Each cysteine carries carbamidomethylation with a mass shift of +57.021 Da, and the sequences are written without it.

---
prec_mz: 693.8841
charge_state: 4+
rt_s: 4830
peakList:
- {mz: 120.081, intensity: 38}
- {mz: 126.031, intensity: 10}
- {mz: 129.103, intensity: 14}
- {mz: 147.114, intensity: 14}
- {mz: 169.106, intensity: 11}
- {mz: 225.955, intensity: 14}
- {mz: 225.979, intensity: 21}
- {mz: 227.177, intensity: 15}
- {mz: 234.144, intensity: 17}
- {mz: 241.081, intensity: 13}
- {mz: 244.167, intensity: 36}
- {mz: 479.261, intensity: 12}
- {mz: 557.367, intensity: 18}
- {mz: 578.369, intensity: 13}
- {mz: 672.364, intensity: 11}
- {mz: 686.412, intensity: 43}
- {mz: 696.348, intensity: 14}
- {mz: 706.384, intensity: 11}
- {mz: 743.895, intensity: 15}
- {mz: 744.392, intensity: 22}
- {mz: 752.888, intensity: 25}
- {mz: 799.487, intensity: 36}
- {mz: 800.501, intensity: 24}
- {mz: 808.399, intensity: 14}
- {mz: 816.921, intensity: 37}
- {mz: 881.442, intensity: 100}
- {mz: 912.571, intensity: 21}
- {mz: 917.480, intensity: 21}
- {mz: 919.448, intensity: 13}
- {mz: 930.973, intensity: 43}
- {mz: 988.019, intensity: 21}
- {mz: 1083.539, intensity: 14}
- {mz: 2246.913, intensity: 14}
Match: LLTHIMSGWHQSLQEVLLELSLPK
ID confidence: almost certain
Alternatives: none found
Mods: none; Calculated monoisotopic mass: 2771.5044 Da; Explained intensity: 64%; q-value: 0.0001; Source protein: Angiotensinogen (F2P81_019831, A0A6A4S6C3); Residues: 288-311; Taxon: Scophthalmus maximus; Residues whose order the peaks leave open: T3-I5, M6-S12, L20-L22
Peaks accounted for:
mz,ion
147.114,y1
244.167,y2
557.367,y5
686.412,y6
799.487,y7
912.571,y8
227.177,b2
578.369,b5
696.348,b12^2
752.888,b13^2
816.921,b14^2
881.442,b15^2
930.973,b16^2
129.103,y1-H2O
743.895,b13-H2O^2
744.392,b13-NH3^2
808.399,b14-NH3^2

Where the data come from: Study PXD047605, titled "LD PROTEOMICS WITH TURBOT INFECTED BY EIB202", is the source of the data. The sample under study is from Scophthalmus maximus. Sample details: material: liver lipid droplets; time: 48 hours post-injection; treatment: PBS injection (control). Digestion protease: trypsin. Note that the data were acquired on Q Exactive HF with HCD fragmentation.